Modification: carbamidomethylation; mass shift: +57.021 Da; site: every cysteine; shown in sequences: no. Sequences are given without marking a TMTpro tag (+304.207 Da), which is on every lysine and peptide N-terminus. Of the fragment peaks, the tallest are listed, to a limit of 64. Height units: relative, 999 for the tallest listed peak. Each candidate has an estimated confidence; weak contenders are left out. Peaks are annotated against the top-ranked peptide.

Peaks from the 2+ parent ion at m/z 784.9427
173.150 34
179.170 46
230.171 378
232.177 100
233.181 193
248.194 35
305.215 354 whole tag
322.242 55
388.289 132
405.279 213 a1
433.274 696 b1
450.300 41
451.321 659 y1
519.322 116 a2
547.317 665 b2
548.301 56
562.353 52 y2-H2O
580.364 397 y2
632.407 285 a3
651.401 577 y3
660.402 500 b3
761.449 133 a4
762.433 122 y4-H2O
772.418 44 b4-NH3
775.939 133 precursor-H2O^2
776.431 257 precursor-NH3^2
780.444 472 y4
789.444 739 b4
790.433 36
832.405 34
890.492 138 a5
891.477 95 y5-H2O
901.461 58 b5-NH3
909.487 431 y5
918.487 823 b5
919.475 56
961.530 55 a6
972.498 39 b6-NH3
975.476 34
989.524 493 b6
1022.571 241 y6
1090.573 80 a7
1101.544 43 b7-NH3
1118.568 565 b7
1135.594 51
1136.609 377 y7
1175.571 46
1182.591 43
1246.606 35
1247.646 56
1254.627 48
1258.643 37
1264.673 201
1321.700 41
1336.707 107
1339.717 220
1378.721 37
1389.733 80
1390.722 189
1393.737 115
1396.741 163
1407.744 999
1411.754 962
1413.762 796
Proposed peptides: {"QNLEEAEK": "almost certain"}
Precursor error: +0.4 ppm | Cleavages seen: 7 of 7 | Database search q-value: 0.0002 | Neutral mass: 1567.871 Da | Cleavage: one end was not made by the enzyme | Residues whose order the peaks leave open: none

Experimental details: Source species: Mus musculus. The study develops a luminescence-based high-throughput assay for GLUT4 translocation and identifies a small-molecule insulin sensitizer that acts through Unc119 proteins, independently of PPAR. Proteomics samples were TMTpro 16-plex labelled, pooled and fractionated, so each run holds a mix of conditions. Experimental condition: multiplex: pooled TMTpro-16plex channels of mixed experimental conditions. Proteins were cut into peptides with trypsin. Recorded with HCD fragmentation (instrument: Orbitrap Eclipse).